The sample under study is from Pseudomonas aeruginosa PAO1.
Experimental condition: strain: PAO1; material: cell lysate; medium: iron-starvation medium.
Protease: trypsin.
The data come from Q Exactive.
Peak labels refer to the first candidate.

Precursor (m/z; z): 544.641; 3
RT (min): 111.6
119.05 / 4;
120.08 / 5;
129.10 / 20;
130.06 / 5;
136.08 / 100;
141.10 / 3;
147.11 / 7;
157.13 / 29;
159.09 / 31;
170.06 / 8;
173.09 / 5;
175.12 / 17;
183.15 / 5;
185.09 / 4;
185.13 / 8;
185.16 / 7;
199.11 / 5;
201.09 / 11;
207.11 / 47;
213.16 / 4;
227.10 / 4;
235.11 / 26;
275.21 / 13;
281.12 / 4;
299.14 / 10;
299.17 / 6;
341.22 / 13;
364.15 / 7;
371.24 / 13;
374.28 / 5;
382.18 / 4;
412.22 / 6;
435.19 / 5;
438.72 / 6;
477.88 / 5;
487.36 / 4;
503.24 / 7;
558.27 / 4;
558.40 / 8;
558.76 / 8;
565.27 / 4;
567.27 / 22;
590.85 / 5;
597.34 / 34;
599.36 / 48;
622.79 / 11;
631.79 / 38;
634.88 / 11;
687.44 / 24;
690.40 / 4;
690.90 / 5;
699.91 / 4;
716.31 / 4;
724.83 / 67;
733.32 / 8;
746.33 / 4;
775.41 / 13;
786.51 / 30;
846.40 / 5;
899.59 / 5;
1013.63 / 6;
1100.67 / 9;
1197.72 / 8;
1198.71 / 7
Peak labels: [(147.11, "y1 +K"), (275.21, "y2 +K"), (374.28, "y3 +V"), (487.36, "y4 +L"), (558.40, "y5 +A"), (687.44, "y6 +E"), (786.51, "y7 +V"), (899.59, "y8 +I"), (1013.63, "y9 +N"), (1100.67, "y10 +S"), (1197.72, "y11 +P"), (599.36, "y11^2"), (634.88, "y12^2 +A"), (235.11, "b2 +YA"), (364.15, "b3 +E"), (435.19, "b4 +A"), (733.32, "b7 +PSN"), (846.40, "b8 +I"), (129.10, "y1-H2O"), (590.85, "y11-NH3^2"), (690.40, "y13-H2O^2"), (207.11, "a2"), (157.13, "internal AL-CO"), (173.09, "internal AE-CO"), (185.09, "internal PS"), (185.13, "internal AL"), (185.16, "internal IV-CO"), (201.09, "internal AE"), (213.16, "internal IV"), (281.12, "internal PSN-H2O"), (299.14, "internal PSN"), (412.22, "internal PSNI"), (136.08, "imm(Y)"), (690.90, "y13-H2O^2 M+1")]
Suggested sequence: YAEAPSNIVEALVKK
Reliability: very high
Mods: none | Neutral mass: 1630.901 Da | Order taken from the database: Y1-A2